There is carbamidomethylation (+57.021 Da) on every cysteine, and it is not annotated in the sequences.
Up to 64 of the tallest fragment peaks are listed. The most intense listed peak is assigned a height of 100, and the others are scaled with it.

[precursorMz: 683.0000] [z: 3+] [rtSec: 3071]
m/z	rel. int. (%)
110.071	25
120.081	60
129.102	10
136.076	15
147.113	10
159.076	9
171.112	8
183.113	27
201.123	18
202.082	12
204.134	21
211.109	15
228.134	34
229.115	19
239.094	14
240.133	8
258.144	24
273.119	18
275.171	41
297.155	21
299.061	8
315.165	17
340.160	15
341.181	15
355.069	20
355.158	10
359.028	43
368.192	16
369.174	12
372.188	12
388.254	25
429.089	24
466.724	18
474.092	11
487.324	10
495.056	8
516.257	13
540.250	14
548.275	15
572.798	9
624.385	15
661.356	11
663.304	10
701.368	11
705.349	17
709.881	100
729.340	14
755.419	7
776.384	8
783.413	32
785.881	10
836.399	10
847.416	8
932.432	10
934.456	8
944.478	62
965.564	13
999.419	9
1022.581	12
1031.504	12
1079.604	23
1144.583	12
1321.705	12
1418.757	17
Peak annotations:
548.28	y5
663.30	y6 +D
776.38	y7 +I
847.42	y8 +A
944.48	y9 +P
729.34	y13^2+
836.40	y15^2+ +TI
229.12	b2 +LD
705.35	b6
785.88	b14^2+
211.11	b2-H2O
201.12	a2
110.07	immonium H
120.08	immonium F
Suggested sequence: LDFTIDFNHPAIDASSQR, 99%
Mods: none | Theoretical neutral mass: 2045.9807 Da | Mass error: -1.2 ppm | Explained intensity: 25% | Cleavages seen: 10 of 17 | Observed mass: 2045.978 Da | Order not fixed by the main ion series: L1-D2, T4-I5, F7-H9, S15-R18

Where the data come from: Cleavage enzyme: trypsin. How were the spectra acquired? On Q Exactive, using HCD.